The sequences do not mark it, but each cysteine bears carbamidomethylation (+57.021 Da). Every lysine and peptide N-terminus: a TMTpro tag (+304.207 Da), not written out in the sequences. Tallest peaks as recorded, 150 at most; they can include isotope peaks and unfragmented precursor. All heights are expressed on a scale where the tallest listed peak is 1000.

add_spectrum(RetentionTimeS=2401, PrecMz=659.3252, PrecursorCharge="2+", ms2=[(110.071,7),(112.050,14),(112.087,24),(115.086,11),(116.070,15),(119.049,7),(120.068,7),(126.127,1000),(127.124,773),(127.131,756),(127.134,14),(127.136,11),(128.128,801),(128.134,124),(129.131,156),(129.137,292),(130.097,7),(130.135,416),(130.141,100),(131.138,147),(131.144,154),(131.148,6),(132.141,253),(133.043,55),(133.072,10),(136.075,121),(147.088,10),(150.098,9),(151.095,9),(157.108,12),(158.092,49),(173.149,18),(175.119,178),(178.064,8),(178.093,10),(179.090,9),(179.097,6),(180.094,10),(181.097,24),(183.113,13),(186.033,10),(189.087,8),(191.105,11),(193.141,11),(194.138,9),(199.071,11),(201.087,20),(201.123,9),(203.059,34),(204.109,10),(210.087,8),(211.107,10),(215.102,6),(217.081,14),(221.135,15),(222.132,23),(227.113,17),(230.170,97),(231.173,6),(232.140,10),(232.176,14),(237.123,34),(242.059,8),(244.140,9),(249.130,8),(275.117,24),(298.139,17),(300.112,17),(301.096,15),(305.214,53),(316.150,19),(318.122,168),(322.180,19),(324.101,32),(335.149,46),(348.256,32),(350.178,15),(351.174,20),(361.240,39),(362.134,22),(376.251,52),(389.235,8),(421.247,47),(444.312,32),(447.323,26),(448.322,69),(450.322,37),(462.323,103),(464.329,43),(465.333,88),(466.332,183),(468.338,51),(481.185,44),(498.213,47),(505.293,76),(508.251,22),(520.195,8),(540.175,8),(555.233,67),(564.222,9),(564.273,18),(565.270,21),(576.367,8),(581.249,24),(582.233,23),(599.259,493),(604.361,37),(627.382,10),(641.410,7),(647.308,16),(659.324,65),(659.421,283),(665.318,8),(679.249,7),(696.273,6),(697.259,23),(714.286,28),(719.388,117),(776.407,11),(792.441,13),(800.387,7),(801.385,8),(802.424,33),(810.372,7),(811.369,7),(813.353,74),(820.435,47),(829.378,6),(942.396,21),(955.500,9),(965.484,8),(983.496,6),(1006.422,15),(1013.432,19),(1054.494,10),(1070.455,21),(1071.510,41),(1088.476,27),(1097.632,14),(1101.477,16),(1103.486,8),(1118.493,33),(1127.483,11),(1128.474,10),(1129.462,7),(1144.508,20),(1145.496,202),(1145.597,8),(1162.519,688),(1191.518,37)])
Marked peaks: 112.087 = imm(R-NH3) | 126.127 = tag reporter | 127.124 = tag reporter | 127.131 = tag reporter | 127.134 = tag reporter | 127.136 = tag reporter | 128.128 = tag reporter | 128.134 = tag reporter | 129.131 = tag reporter | 129.137 = tag reporter | 130.135 = tag reporter | 130.141 = tag reporter | 131.138 = tag reporter | 131.144 = tag reporter | 131.148 = tag reporter | 132.141 = tag reporter | 133.043 = imm(C(cam)) | 136.075 = imm(Y) | 157.108 = y1-H2O | 158.092 = y1-NH3 | 175.119 = y1 | 298.139 = VDT-H2O internal | 305.214 = tag ion | 316.150 = VDT internal | 318.122 = y2-NH3 | 335.149 = y2 | 348.256 = a1 | 376.251 = b1 | 481.185 = y3-NH3 | 498.213 = y3 | 505.293 = b2 | 540.175 = DTYC internal | 576.367 = a3 | 581.249 = y4-H2O | 582.233 = y4-NH3 | 599.259 = y4 | 604.361 = b3 | 659.324 = p++ | 696.273 = y5-H2O | 697.259 = y5-NH3 | 714.286 = y5 | 719.388 = b4 | 792.441 = a5 | 802.424 = b5-H2O | 813.353 = y6 | 820.435 = b5 | 942.396 = y7 | 955.500 = a6 | 965.484 = b6-H2O | 983.496 = b6
Possible identities:
#1 AEVDTYCR, 99%
Share of listed intensity explained: 69%
Backbone bonds with an ion: 7 of 7
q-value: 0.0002
Taxon: Mus musculus
Precursor neutral mass: 1316.636 Da
Residues the ladder does not order: none

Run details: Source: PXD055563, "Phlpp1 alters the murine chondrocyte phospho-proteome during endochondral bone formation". Sample: Mus musculus. Experimental condition: material: chondrocytes; extract: total protein (unenriched); fraction: 01. The protein sample was treated with trypsin for digestion. Run on Orbitrap Fusion Lumos.